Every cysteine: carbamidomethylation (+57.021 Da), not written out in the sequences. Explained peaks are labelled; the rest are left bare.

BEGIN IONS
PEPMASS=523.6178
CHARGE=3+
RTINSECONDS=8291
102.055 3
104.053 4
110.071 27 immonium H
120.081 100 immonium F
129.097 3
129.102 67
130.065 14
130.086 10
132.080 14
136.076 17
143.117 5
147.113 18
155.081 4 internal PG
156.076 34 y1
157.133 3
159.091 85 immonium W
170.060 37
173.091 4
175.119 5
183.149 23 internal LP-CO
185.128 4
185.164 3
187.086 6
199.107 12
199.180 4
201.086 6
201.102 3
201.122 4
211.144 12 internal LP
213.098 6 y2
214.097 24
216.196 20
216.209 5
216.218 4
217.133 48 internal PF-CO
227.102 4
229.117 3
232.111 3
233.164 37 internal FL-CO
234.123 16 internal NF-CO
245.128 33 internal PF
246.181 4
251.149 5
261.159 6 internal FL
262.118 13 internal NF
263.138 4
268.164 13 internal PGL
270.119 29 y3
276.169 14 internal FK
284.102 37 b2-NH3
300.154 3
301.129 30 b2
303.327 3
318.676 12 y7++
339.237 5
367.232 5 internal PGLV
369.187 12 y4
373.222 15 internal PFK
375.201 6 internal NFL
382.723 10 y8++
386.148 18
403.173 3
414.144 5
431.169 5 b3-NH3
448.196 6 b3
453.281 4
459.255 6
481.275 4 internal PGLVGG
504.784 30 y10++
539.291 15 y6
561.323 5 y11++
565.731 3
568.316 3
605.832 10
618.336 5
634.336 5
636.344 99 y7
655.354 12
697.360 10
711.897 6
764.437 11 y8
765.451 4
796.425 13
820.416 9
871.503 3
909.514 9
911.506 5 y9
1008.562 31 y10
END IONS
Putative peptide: WNFLPFKPGLVGGH
Confidence: 0.99
Modifications: none | Chemical formula: C78H109N19O16 | Precursor mass error: +1.0 ppm | Bonds covered: 11 of 13 | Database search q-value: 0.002 | Neutral mass: 1567.832 Da | Termini: one end was not made by the enzyme | Order not shown by the fragments: W1-N2, G9-L10

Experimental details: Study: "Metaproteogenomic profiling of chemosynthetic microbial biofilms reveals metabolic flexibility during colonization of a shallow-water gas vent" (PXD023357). Conditions of this sample: organism: microbial mat metagenome (Epsilon- and Gammaproteobacteria); material: filamentous microbial biofilm; setting: shallow-water marine gas vent, about 3 m depth; extract: total protein, Laemmli buffer and urea, in-gel trypsin digest; method: label-free nanoLC-MS/MS, C18, Q Exactive HF, data-dependent acquisition. Cleaved with trypsin.